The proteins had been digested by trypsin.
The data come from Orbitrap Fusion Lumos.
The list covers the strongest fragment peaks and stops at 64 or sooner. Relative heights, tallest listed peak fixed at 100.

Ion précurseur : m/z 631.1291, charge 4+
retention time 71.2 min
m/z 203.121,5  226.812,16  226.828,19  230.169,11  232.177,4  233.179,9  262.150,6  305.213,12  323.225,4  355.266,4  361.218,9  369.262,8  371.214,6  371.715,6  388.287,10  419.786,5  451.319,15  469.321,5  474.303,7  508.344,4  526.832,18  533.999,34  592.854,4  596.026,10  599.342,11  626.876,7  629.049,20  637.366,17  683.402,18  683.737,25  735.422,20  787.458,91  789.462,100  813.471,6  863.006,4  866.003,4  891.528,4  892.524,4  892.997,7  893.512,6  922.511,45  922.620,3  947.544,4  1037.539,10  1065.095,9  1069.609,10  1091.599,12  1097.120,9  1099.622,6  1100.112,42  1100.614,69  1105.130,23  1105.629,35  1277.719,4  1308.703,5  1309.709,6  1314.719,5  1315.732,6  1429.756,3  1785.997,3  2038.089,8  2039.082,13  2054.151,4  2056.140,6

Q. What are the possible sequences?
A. (tmtpro)-K(tmtpro)TVDK(tmtpro)DWVYIVSR
Probability: 99%

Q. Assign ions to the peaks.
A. y2 = 262.15, tag ion = 305.21, y3 = 361.22, b1 2+ = 369.26, b2 2+ = 419.79, b3 2+ = 469.32, y4 = 474.30, b4 2+ = 526.83, b6 3+ = 534.00, b7 3+ = 596.03, prec-NH3 4+ = 626.88, b8 3+ = 629.05, y5 = 637.37, b9 3+ = 683.40, b9 3+ 13C = 683.74, y9 2+ = 735.42, y12 2+ = 893.00, y7 = 922.51, y8 = 1037.54

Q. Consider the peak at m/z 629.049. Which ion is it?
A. What appears at m/z 629.049 is b8 3+, namely the first 8 residues (KTVDKDWV), charge 3+.

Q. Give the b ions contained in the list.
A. b1, b2, b3, b4, b6, b7, b8 and b9.